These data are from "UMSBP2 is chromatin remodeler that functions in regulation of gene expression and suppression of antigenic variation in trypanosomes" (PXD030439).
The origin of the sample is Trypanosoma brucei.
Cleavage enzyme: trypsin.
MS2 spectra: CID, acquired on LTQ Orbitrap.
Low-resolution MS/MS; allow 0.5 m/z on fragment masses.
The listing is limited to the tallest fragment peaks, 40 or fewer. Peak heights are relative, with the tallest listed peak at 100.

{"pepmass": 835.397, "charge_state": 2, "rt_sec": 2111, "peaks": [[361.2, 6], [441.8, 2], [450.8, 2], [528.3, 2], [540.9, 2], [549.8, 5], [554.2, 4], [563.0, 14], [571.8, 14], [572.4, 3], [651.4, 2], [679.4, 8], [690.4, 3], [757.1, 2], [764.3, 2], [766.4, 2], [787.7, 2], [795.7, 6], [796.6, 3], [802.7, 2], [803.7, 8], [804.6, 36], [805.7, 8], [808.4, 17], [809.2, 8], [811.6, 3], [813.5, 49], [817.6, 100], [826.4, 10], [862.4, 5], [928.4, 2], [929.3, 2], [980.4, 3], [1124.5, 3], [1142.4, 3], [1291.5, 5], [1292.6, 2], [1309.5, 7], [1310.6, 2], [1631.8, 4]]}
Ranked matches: unidentified